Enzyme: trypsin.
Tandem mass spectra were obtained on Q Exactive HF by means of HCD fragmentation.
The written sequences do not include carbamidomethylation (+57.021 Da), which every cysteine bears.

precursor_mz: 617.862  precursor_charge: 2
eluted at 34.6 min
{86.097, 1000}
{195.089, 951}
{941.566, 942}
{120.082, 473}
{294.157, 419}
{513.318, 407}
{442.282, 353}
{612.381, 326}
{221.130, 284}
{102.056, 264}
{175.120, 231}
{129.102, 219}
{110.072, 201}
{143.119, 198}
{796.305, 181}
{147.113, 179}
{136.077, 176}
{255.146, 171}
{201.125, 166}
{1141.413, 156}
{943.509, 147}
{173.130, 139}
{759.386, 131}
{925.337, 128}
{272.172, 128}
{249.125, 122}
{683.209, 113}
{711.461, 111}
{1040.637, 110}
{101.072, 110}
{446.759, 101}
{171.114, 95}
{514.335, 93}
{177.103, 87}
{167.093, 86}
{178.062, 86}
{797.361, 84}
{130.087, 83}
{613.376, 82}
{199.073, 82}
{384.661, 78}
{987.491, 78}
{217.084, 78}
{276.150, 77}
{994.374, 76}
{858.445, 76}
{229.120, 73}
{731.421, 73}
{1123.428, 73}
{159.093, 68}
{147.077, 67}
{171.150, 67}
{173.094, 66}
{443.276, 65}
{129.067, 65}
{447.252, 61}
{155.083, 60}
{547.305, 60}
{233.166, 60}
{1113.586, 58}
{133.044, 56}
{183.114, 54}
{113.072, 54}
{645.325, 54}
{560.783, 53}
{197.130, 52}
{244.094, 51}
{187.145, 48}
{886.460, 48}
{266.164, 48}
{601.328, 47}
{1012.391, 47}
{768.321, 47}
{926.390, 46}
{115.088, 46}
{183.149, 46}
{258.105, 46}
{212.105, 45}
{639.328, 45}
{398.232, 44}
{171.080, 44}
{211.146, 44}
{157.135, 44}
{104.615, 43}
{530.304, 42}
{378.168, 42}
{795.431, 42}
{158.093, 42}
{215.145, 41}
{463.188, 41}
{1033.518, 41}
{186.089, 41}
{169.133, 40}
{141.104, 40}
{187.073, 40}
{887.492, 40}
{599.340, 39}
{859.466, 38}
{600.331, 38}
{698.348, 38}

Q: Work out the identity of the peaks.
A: 175.120 y1 +R; 547.305 y4 +CVL; 731.421 y6 +AL; 941.566 y8 +PL; 1040.637 y9 +V; 195.089 b2 +GH; 294.157 b3 +V; 158.093 y1-NH3; 276.150 b3-H2O; 167.093 a2; 266.164 a3; 86.097 imm. L/I; 110.072 imm. H; 133.044 imm. C(cam)

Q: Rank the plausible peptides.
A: GHVPLALCVLR, probability 0.98

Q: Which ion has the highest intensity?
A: m/z 86.097: imm. L/I, the immonium ion of leucine or isoleucine.